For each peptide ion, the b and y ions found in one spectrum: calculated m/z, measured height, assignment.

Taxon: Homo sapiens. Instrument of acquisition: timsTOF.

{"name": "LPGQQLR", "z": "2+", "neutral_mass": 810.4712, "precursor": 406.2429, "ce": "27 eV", "mz_array": [416.26, 524.28, 544.32, 601.34, 698.39], "intensity_array": [51, 62, 30, 100, 92], "assignment": ["y3", "b5", "y4", "y5", "y6"]}

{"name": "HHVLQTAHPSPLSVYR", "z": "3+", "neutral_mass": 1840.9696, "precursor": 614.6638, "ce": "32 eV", "mz_array": [275.13, 338.18, 367.71, 374.19, 411.23, 459.76, 462.74, 511.27, 524.28, 528.29, 554.79, 603.31, 614.33, 615.34, 637.37, 734.42, 734.90, 784.43, 787.42, 821.45, 852.96, 918.50, 924.48, 1055.56], "intensity_array": [24, 19, 34, 44, 34, 29, 60, 12, 20, 43, 46, 25, 42, 52, 24, 21, 30, 22, 14, 17, 32, 100, 6, 14], "assignment": ["b2", "y2", "y6 2+", "b3", "y7 2+", "y8 2+", "b8 2+", "b9 2+", "y4", "y9 2+", "b10 2+", "b11 2+", "y11 2+", "b5", "y5", "y6", "y13 2+", "y14 2+", "b7", "y7", "y15 2+", "y8", "b8", "y9"]}

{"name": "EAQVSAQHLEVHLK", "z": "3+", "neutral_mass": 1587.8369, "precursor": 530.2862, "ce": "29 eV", "mz_array": [260.20, 329.15, 397.26, 438.26, 502.29, 537.81, 581.32, 625.37, 630.86, 694.89, 714.34, 730.40, 738.45, 875.51, 1003.57], "intensity_array": [39, 69, 34, 100, 55, 68, 64, 59, 80, 64, 62, 58, 41, 55, 66], "assignment": ["y2", "b3", "y3", "y7 2+", "y8 2+", "y9 2+", "y10 2+", "y5", "y11 2+", "y12 2+", "b7", "y13 2+", "y6", "y7", "y8"]}